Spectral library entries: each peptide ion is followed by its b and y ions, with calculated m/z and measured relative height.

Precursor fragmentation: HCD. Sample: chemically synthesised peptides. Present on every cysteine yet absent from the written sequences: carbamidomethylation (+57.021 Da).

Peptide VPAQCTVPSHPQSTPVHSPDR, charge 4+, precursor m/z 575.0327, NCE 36
175.119 , 62 (y_1); 197.128 , 34 (b_2); 268.166 , 10 (b_3); 306.148 , 47 (y_5²⁺); 387.199 , 51 (y_3); 404.209 , 16 (y_7²⁺)
407.539 , 8 (y_11³⁺); 453.225 , 7 (y_12³⁺); 474.231 , 100 (y_4); 514.587 , 18 (y_14³⁺); 610.805 , 51 (y_11²⁺); 611.290 , 89 (y_5)
651.817 , 13 (b_12²⁺); 657.302 , 25 (b_6); 677.322 , 6 (y_18³⁺); 679.334 , 14 (y_12²⁺); 710.358 , 12 (y_6); 722.850 , 6 (y_13²⁺)
733.352 , 8 (y_20³⁺); 745.856 , 7 (b_14²⁺); 756.371 , 17 (b_7); 771.376 , 73 (y_14²⁺); 794.383 , 6 (b_15²⁺); 807.411 , 52 (y_7)
820.911 , 10 (y_15²⁺); 871.434 , 7 (y_16²⁺); 951.450 , 14 (y_17²⁺); 995.490 , 33 (y_9); 1220.602 , 48 (y_11)

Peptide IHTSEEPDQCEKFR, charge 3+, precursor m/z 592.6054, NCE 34
175.119 , 34 (y_1); 251.150 , 100 (b_2); 322.187 , 17 (y_2); 352.198 , 14 (b_3); 434.211 , 14 (y_6²⁺); 450.282 , 17 (y_3)
540.251 , 80 (y_8²⁺); 579.325 , 19 (y_4); 604.772 , 8 (y_9²⁺); 669.293 , 10 (y_10²⁺); 697.315 , 14 (b_6); 712.809 , 25 (y_11²⁺)
739.356 , 40 (y_5); 763.333 , 36 (y_12²⁺); 867.414 , 17 (y_6); 982.441 , 13 (y_7); 1079.494 , 52 (y_8); 1208.536 , 9 (y_9)

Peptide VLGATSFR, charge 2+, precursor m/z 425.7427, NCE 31
175.119 , 5 (y_1); 213.160 , 9 (b_2); 270.181 , 3 (b_3); 322.187 , 1 (y_2); 376.208 , 1 (y_7²⁺); 409.219 , 3 (y_3)
510.267 , 7 (y_4); 581.304 , 7 (y_5); 638.326 , 100 (y_6); 751.410 , 17 (y_7)

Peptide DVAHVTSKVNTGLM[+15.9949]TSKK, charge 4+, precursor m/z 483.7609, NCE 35
147.113 , 100 (y_1); 212.103 , 2 (b_4²⁺); 215.103 , 75 (b_2); 232.147 , 6 (y_4²⁺); 275.208 , 39 (y_2); 286.140 , 8 (b_3)
305.665 , 22 (y_5²⁺); 362.240 , 37 (y_3); 384.872 , 4 (b_11³⁺); 390.718 , 13 (y_7²⁺); 403.879 , 3 (b_12³⁺); 408.232 , 12 (y_11³⁺)
419.725 , 4 (b_8²⁺); 423.199 , 49 (b_4); 441.242 , 23 (y_8²⁺); 463.287 , 99 (y_4); 469.259 , 11 (b_9²⁺); 470.926 , 7 (y_13³⁺)
498.263 , 45 (y_9²⁺); 503.948 , 11 (y_14³⁺); 522.267 , 35 (b_5); 526.280 , 10 (b_10²⁺); 547.797 , 21 (y_10²⁺); 549.635 , 49 (y_15³⁺)
573.314 , 71 (y_16³⁺); 576.804 , 6 (b_11²⁺); 595.977 , 5 (b_17³⁺); 605.315 , 39 (b_12²⁺); 610.323 , 65 (y_5); 611.845 , 13 (y_11²⁺)
623.315 , 17 (b_6); 655.361 , 14 (y_12²⁺); 661.857 , 20 (b_13²⁺); 705.885 , 38 (y_13²⁺); 710.347 , 10 (b_7); 723.407 , 32 (y_6)
755.419 , 32 (y_14²⁺); 780.428 , 22 (y_7); 838.442 , 11 (b_8); 881.476 , 10 (y_8); 995.519 , 12 (y_9)

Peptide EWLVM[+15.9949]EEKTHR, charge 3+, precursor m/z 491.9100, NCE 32
175.119 , 22 (y_1); 207.116 , 1 (y_3²⁺); 271.164 , 1 (y_4²⁺); 312.178 , 10 (y_2); 316.129 , 4 (b_2); 335.685 , 5 (y_5²⁺)
400.206 , 7 (y_6²⁺); 413.226 , 21 (y_3); 429.213 , 1 (b_3); 473.724 , 96 (y_7²⁺); 523.258 , 100 (y_8²⁺); 541.320 , 18 (y_4)
579.800 , 57 (y_9²⁺); 670.363 , 20 (y_5); 672.840 , 2 (y_10²⁺); 799.406 , 31 (y_6); 946.441 , 11 (y_7); 1045.510 , 1 (y_8)

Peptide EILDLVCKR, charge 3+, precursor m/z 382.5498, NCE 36
175.119 , 37 (y_1); 232.126 , 4 (y_3²⁺); 243.134 , 1 (b_2); 281.660 , 14 (y_4²⁺); 303.214 , 15 (y_2); 338.202 , 17 (y_5²⁺)
395.716 , 18 (y_6²⁺); 452.258 , 5 (y_7²⁺); 463.245 , 98 (y_3); 562.313 , 100 (y_4); 675.397 , 46 (y_5); 790.424 , 51 (y_6)

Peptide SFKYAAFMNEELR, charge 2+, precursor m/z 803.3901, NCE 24
175.119 , 14 (y_1); 235.108 , 8 (b_2); 288.203 , 11 (y_2); 363.203 , 19 (b_3); 526.266 , 39 (b_4); 597.303 , 30 (b_5)
660.331 , 15 (y_5); 668.340 , 29 (b_6); 686.340 , 80 (y_11²⁺); 791.372 , 38 (y_6); 815.409 , 14 (b_7); 938.440 , 54 (y_7)
1009.477 , 66 (y_8); 1080.514 , 78 (y_9); 1243.578 , 100 (y_10); 1371.673 , 9 (y_11)